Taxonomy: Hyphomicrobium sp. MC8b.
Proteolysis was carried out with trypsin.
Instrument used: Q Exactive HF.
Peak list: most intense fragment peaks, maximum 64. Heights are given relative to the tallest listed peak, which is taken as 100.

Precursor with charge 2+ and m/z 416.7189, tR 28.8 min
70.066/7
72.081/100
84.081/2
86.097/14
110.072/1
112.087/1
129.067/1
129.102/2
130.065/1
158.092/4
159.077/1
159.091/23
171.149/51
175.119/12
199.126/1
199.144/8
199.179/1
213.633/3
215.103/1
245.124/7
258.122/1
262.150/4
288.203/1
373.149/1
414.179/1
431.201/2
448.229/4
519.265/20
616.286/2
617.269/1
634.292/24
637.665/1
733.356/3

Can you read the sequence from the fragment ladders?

From precursor m/z 416.7189 and charge 2+, the neutral mass comes to 831.423 Da.

The y ions, taken from the C-terminus, build up from water plus a proton (19.018):
y1 175.119: +156.101 = R
y2 262.150: +87.031 = S
y3 448.229: +186.079 = W
y4 519.265: +71.036 = A
y5 634.292: +115.027 = D
y6 733.356: +99.064 = V
Subtracting the last y ion from MH+: 99.07 = V

Match: VVDAWSR, calculated mass 831.424 Da.

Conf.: 99%
Ion assignments: 72.081 = immonium V, 112.087 = immonium R-NH3, 158.092 = y1-NH3, 159.091 = immonium W, 171.149 = a2, 175.119 = y1, 199.144 = b2, 215.103 = VD internal, 245.124 = y2-NH3, 258.122 = AW internal, 262.150 = y2, 373.149 = DAW internal, 431.201 = y3-NH3, 448.229 = y3, 519.265 = y4, 616.286 = y5-H2O, 617.269 = y5-NH3, 634.292 = y5, 733.356 = y6